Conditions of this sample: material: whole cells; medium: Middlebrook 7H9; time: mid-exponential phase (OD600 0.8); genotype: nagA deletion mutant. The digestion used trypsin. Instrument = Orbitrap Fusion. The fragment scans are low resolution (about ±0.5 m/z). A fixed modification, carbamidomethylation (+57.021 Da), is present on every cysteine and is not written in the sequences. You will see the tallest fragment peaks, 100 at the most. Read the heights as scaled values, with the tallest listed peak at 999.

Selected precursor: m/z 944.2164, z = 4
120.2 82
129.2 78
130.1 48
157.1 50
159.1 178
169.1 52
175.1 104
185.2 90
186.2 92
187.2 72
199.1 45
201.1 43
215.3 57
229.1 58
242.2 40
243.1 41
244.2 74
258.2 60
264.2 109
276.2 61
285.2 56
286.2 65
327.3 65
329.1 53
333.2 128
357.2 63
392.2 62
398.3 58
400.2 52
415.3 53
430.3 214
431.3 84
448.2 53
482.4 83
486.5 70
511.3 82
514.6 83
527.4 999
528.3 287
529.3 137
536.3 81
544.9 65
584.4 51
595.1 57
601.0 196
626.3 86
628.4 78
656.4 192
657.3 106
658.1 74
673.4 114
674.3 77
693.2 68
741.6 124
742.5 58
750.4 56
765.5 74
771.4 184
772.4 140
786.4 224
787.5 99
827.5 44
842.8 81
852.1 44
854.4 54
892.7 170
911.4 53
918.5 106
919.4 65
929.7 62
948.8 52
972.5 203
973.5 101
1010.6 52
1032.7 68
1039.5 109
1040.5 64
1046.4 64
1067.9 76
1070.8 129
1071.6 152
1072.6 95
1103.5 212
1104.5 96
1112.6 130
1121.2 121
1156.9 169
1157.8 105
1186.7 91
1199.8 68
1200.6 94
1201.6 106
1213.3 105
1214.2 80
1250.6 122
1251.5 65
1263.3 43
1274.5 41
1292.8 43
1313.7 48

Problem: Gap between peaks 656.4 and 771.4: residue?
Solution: A gap of 115.0 fits aspartate (D), residue mass 115.0.

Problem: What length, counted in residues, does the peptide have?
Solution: The peptide is 34 residues long.

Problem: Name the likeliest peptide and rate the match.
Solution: TREGNDLWVELADANVLKDTALVFGQM[+15.9949]DEPPGTR (prob. 0.99)

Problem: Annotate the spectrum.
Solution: {"Imm-F": 120.2, "y1-H2O": 157.1, "Imm-W": 159.1, "y1": 175.1, "y5++": 264.2, "y2": 276.2, "y3": 333.2, "y4": 430.3, "y4 13C": 431.3, "y5": 527.4, "y5 13C": 528.3, "b9++": 536.3, "b10++": 601.0, "y6": 656.4, "b6": 673.4, "b13++": 750.4, "y7": 771.4, "b7": 786.4, "b7 13C": 787.5, "b16++": 892.7, "y8": 918.5, "y8 13C": 919.4, "b8": 972.5, "b8 13C": 973.5, "y9": 1046.4, "b19++": 1070.8, "b9": 1071.6, "b9 13C": 1072.6, "y10": 1103.5, "y10 13C": 1104.5, "b20++": 1121.2, "b21++": 1156.9, "y22-H2O++": 1186.7, "b10": 1200.6, "b22++": 1213.3, "y11": 1250.6, "y11 13C": 1251.5, "b11": 1313.7}

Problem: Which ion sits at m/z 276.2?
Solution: m/z 276.2 corresponds to y2, i.e. the last 2 residues (TR), charge 1+.

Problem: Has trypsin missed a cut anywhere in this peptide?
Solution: 2 missed: after R2 and K18.